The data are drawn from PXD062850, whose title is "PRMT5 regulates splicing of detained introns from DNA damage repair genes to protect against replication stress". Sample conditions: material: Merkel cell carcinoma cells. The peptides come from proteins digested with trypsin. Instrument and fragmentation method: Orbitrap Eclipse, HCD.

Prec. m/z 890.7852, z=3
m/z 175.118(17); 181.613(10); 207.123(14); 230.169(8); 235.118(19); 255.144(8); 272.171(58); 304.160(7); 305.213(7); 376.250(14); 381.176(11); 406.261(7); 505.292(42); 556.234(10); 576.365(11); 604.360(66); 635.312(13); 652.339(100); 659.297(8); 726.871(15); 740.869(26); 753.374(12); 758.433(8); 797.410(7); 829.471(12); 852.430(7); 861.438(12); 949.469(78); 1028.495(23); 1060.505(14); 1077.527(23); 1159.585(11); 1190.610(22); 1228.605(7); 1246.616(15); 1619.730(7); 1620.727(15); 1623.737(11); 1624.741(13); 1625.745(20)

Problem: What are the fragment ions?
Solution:
175.118,y1
272.171,y2
652.339,y6
949.469,y9
1077.527,y10
1190.610,y11
376.250,b1
505.292,b2
604.360,b3
758.433,b5
829.471,b6
1159.585,b10
1246.616,b11
740.869,b13 2+
797.410,b14 2+
861.438,b15 2+
255.144,y2-NH3
635.312,y6-NH3
1060.505,y10-NH3
1228.605,b11-H2O
576.365,a3
207.123,internal PH-CO
235.118,internal PH
381.176,internal EPPG
305.213,cleaved tag

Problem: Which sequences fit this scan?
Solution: (tmtpro)-AEVPGATGGDSPHLQPAEPPGEPR [0.99]

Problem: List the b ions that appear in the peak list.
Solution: b1, b2, b3, b5, b6, b10, b11, b13, b14 and b15.

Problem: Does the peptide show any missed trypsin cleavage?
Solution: Missed cleavages: none.

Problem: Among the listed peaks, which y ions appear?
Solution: y1, y2, y6, y9, y10 and y11.